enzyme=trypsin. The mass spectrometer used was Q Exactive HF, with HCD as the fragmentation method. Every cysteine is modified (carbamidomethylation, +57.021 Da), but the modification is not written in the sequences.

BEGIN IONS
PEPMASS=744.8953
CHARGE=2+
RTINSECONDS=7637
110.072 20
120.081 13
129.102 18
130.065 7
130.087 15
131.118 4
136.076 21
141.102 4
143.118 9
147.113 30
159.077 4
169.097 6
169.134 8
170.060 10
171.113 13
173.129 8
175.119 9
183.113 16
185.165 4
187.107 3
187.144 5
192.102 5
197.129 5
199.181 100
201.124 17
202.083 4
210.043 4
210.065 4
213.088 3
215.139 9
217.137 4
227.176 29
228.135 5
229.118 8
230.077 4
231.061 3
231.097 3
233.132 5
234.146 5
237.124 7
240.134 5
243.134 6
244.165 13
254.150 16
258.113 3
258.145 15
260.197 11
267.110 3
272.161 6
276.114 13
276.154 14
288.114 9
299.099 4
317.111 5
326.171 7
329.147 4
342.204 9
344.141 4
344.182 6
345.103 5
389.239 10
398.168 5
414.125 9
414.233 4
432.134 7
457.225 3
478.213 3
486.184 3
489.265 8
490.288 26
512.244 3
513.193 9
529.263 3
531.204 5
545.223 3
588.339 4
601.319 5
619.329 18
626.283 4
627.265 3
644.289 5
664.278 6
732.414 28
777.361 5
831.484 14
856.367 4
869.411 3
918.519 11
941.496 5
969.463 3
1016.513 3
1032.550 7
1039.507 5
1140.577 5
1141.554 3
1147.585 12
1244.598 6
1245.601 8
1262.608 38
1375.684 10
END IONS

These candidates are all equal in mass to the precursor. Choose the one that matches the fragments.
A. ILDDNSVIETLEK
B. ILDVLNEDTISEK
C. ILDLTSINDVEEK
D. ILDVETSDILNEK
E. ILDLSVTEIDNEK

(A)

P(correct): 0.99
Assignments:
129.10	y1-H2O
130.09	y1-NH3
147.11	y1
169.10	int. SV-H2O
187.11	int. SV
187.14	int. TL-CO
197.13	int. TL-H2O
199.18	a2
201.12	int. LD-CO
202.08	int. NS
213.09	int. ET-H2O
215.14	int. TL
227.18	b2
229.12	int. LD
230.08	int. DN
231.06	int. DD
231.10	int. ET
243.13	int. IE
258.15	y2-H2O
276.15	y2
299.10	int. DNS-H2O
317.11	int. DNS
326.17	int. IET-H2O
342.20	b3
344.18	int. IET
345.10	int. DDN
389.24	y3
414.23	int. NSVI
432.13	int. DDNS
457.23	b4
490.29	y4
601.32	y5-H2O
619.33	y5
732.41	y6
831.48	y7
918.52	y8
1032.55	y9
1147.59	y10
1244.60	y11-H2O
1245.60	y11-H2O isotope
1262.61	y11
1375.68	y12